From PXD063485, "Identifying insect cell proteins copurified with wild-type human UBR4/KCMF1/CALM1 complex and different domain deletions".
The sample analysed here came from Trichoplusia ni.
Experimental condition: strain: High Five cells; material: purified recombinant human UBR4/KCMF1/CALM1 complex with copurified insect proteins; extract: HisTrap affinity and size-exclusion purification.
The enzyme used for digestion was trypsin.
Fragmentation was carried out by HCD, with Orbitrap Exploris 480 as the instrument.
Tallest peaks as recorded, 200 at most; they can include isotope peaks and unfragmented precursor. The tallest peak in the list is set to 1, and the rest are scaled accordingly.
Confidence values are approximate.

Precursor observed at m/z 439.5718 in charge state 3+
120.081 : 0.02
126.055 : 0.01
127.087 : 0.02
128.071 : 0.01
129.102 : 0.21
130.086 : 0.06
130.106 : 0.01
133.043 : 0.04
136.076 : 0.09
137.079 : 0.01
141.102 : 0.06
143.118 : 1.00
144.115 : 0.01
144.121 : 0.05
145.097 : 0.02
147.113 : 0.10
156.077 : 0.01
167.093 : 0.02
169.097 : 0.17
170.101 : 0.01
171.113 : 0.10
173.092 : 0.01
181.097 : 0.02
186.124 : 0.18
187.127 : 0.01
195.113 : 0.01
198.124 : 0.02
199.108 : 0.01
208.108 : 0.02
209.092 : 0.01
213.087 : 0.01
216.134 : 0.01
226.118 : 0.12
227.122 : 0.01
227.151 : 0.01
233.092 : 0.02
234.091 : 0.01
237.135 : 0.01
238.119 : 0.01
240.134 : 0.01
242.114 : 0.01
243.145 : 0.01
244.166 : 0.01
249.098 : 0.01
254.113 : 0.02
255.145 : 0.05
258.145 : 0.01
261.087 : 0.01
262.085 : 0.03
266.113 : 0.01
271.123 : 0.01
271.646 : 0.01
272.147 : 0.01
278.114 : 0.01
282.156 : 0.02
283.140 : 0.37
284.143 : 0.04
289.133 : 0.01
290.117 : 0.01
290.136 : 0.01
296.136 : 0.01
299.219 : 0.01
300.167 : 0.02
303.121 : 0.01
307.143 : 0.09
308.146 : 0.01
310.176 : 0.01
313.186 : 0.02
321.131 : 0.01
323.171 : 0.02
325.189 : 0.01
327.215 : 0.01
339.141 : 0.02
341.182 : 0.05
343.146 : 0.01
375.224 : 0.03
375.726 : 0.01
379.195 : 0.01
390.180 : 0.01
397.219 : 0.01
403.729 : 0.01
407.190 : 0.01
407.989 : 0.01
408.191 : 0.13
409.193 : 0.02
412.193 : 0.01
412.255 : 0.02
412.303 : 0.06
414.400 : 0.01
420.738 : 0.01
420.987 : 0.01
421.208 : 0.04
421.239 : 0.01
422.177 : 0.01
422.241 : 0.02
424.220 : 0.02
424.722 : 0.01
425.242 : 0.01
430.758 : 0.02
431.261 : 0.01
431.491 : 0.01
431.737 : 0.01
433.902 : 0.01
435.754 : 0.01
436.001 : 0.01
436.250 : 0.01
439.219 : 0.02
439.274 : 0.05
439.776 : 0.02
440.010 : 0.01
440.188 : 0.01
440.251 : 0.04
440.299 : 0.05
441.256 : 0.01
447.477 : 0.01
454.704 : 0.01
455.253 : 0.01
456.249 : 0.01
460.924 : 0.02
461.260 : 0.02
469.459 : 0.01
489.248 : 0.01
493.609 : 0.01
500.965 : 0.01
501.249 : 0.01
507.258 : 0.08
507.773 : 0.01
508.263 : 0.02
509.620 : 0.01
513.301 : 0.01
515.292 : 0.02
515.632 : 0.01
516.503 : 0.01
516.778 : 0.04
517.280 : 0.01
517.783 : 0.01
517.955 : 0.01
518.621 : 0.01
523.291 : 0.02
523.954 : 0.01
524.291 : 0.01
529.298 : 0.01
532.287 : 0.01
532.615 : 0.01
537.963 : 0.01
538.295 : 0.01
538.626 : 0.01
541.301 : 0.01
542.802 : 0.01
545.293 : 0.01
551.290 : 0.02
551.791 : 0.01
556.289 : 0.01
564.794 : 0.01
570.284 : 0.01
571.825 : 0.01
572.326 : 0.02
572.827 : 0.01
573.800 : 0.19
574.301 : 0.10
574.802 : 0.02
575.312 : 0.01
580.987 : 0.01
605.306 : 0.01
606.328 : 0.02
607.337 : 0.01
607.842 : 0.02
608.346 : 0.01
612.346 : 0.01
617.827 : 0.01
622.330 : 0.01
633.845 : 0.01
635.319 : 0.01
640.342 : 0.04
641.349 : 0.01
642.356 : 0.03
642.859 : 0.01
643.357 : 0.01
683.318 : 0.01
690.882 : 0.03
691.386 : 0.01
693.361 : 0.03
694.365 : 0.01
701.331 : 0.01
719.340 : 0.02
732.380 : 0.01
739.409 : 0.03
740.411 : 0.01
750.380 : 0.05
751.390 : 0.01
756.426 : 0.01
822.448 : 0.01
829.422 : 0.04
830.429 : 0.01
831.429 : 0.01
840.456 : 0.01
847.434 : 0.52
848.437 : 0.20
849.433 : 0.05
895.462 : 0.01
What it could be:
1. GIGGK[Carbamidomethyl]PGSVVTC[Carbamidomethyl]K (0.70)
Measured neutral mass: 1315.694 Da
Annotated peaks: 147.113 y(1), 307.143 y(2), 408.191 y(3), 507.258 y(4), 606.328 y(5), 693.361 y(6), 750.380 y(7), 847.434 y(8), 424.220 y(8)^2+, 516.778 y(9)^2+, 545.293 y(10)^2+, 573.800 y(11)^2+, 171.113 b(2), 129.102 y(1)-H2O, 130.086 y(1)-NH3, 289.133 y(2)-H2O, 290.117 y(2)-NH3, 390.180 y(3)-H2O, 489.248 y(4)-H2O, 829.422 y(8)-H2O, 507.773 y(9)-H2O^2+, 564.794 y(11)-H2O^2+, 143.118 a(2), 234.091 TC[Carbamidomethyl]-CO internal, 242.114 PGS internal, 243.145 GK[Carbamidomethyl] internal, 262.085 TC[Carbamidomethyl] internal, 300.167 GGK[Carbamidomethyl] internal, 341.182 PGSV internal, 397.219 GGK[Carbamidomethyl]P internal, 440.251 PGSVV internal, 541.301 PGSVVT internal, 133.043 immonium C(cam), 130.106 y(1)-H2O isotope, 144.121 a(2) isotope, 290.136 y(2)-H2O isotope, 308.146 y(2) isotope, 409.193 y(3) isotope, 424.722 y(8)^2+ isotope, 441.256 PGSVV internal isotope, 508.263 y(4) isotope, 517.280 y(9)^2+ isotope, 517.783 y(9)^2+ 2nd isotope, 574.301 y(11)^2+ isotope, 574.802 y(11)^2+ 2nd isotope, 694.365 y(6) isotope, 751.390 y(7) isotope, 830.429 y(8)-H2O isotope, 831.429 y(8)-H2O 2nd isotope, 848.437 y(8) isotope, 849.433 y(8) 2nd isotope